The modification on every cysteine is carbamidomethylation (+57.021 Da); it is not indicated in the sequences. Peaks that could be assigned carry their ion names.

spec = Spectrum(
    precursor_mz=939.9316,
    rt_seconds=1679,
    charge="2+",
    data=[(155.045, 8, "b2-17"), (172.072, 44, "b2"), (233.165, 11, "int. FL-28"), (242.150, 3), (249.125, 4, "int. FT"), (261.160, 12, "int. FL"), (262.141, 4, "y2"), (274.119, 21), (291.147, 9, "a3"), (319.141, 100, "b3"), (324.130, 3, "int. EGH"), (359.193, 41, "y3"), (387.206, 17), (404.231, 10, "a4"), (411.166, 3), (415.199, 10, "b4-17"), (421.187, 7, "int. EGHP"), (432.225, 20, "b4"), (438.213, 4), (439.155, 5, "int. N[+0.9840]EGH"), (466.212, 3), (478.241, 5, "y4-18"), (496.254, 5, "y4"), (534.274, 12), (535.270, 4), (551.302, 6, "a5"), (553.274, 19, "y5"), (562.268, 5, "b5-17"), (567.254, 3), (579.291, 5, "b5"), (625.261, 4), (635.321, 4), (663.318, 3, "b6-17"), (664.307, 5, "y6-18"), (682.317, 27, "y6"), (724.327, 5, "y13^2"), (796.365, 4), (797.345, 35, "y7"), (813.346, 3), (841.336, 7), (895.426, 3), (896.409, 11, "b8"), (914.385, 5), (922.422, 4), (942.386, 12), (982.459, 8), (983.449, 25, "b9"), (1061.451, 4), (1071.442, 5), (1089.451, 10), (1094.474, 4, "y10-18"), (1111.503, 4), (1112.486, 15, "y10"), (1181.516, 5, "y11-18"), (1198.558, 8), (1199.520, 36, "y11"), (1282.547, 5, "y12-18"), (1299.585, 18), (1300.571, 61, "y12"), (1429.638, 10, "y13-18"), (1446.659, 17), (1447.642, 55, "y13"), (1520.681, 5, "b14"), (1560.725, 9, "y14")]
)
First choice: GNFLFTSESVN[+0.9840]EGHPDK (98%)
Modifications: deamidation on N11
Monoisotopic mass: 1877.8432 Da
Error: +2.9 ppm
Backbone bonds with an ion: 14 of 16
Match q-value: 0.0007
Neutral mass: 1877.849 Da
Order not shown by the fragments: G1-N2, D16-K17

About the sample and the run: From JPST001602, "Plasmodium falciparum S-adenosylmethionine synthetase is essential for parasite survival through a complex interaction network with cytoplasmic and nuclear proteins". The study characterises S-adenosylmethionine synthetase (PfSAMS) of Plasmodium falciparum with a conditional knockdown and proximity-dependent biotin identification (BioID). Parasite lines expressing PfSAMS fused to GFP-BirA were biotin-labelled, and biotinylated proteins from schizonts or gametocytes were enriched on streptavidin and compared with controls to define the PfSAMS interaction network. Sample details: organism: Plasmodium falciparum; strain: NF54; extract: streptavidin pull-down of biotinylated proteins; method: nanoLC-MS/MS Orbitrap Exploris 480 DDA positive mode. The digest was prepared with trypsin. The experiment used HCD for fragmentation.